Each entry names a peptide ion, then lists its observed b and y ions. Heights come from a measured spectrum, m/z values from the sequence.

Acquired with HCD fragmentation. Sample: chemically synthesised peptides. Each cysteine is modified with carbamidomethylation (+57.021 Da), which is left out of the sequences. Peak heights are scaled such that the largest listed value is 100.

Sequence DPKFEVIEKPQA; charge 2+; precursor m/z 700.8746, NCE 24
213.087 [1] "b2"
315.166 [8] "y3"
341.182 [3] "b3"
443.261 [3] "y4"
488.250 [3] "b4"
572.304 [3] "y5"
594.835 [9] "y10^2"
617.293 [2] "b5"
643.361 [100] "y11^2"
685.388 [5] "y6"
716.361 [3] "b6"
784.456 [3] "y7"
829.445 [2] "b7"
913.499 [4] "y8"
958.488 [1] "b8"
1060.567 [6] "y9"
1086.583 [2] "b9"

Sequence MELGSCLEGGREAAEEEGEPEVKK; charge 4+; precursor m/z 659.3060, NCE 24
147.113 [1] "y1"
261.090 [50] "b2"
275.208 [1] "y2"
300.689 [5] "y5^2"
374.174 [8] "b3"
374.276 [1] "y3"
393.721 [2] "y7^2"
458.243 [1] "y8^2"
522.764 [2] "y9^2"
572.280 [1] "y16^3"
587.285 [1] "y10^2"
600.372 [10] "y5"
615.294 [1] "y17^3"
652.988 [2] "y18^3"
706.332 [5] "y19^3"
731.327 [2] "b14^2"
735.343 [10] "y20^3"
754.350 [51] "y21^3"
786.436 [6] "y7"
792.045 [100] "y22^3"
795.848 [4] "b15^2"
829.405 [9] "y15^2"
835.059 [22] "y23^3"
857.916 [6] "y16^2"
860.369 [2] "b16^2"
915.478 [4] "y8"
922.437 [8] "y17^2"
978.979 [4] "y18^2"
1044.521 [1] "y9"
1131.021 [2] "y21^2"

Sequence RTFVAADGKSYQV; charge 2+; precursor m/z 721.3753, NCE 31
246.145 [36] "y2"
405.224 [9] "b3"
409.208 [14] "y3"
473.759 [9] "b9^2"
504.293 [34] "b4"
517.275 [31] "b10^2"
575.330 [34] "b5"
598.807 [22] "b11^2"
646.367 [41] "b6"
662.836 [20] "b12^2"
681.357 [19] "y6"
761.394 [100] "b7"
818.416 [47] "b8"
946.510 [68] "b9"
1033.542 [19] "b10"
1196.606 [30] "b11"

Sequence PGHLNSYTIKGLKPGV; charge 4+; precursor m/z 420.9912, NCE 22
118.086 [12] "y1"
146.574 [2] "b3^2"
155.081 [4] "b2"
175.108 [3] "y2"
203.116 [5] "b4^2"
260.137 [60] "b5^2"
272.160 [45] "y3"
285.684 [4] "y6^2"
292.140 [64] "b3"
303.653 [10] "b6^2"
349.732 [33] "y7^2"
385.185 [12] "b7^2"
390.208 [6] "b11^3"
400.255 [21] "y4"
405.224 [15] "b4"
406.274 [6] "y8^2"
426.247 [8] "y12^3"
435.709 [42] "b8^2"
456.797 [35] "y9^2"
463.942 [5] "y13^3"
470.602 [3] "b13^3"
513.340 [7] "y5"
519.267 [8] "b5"
521.960 [6] "b15^3"
528.635 [56] "y15^3"
538.329 [26] "y10^2"
570.361 [100] "y6"
581.845 [68] "y11^2"
606.299 [7] "b6"
638.867 [44] "y12^2"
695.409 [3] "y13^2"
698.456 [28] "y7"
769.363 [9] "b7"
870.410 [29] "b8"
912.588 [3] "y9"

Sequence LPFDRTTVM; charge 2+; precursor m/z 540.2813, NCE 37
150.058 [32] "y1"
211.144 [7] "b2"
249.127 [7] "y2"
416.222 [2] "b7^2"
483.739 [22] "y8^2"
607.323 [13] "y5"
722.350 [34] "y6"
831.436 [9] "b7"
869.419 [100] "y7"
930.504 [3] "b8"
966.471 [57] "y8"

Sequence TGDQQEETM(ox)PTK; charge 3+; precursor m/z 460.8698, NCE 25
159.076 [43] "b2"
274.103 [41] "b3"
345.213 [59] "y3"
402.162 [75] "b4"
530.221 [84] "b5"
593.296 [75] "y5"
659.263 [100] "b6"
722.339 [100] "y6"
851.382 [51] "y7"